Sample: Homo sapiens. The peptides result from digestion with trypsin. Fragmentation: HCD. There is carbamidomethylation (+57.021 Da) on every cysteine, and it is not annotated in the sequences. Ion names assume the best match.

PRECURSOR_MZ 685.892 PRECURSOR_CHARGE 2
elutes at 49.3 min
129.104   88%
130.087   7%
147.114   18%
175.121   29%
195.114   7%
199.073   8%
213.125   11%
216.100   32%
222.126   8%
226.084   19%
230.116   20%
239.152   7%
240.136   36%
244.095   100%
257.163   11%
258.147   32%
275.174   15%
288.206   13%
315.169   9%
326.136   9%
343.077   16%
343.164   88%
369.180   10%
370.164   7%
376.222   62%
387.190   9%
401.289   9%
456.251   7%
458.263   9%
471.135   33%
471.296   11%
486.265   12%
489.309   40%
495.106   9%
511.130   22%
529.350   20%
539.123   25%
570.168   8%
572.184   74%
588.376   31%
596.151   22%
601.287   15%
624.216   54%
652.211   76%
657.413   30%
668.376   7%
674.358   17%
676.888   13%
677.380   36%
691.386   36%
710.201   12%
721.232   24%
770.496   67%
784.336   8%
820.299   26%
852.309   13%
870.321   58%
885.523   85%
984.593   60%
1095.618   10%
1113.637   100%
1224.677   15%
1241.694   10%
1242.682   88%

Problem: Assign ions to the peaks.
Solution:
175.121 y1+
240.136 b2-H2O+
258.147 b2+
288.206 y2+
369.180 b3-H2O+
370.164 b3-NH3+
387.190 b3+
401.289 y3+
456.251 internal-VDLQ
458.263 a4+
486.265 b4+
529.350 y4+
601.287 b5+
657.413 y5+
676.888 precursor-H2O++
677.380 precursor-NH3++
770.496 y6+
885.523 y7+
984.593 y8+
1095.618 y9-H2O+
1113.637 y9+
1224.677 y10-H2O+
1242.682 y10+

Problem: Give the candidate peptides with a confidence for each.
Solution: KQ(deam)EVDLQQLIR
Confidence: confident, 99%

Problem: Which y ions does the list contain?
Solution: y1, y2, y3, y4, y5, y6, y7, y8, y9 and y10.

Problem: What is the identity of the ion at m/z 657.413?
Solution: Peak m/z 657.413 -> y5+: the last 5 residues (QQLIR), charge 1+.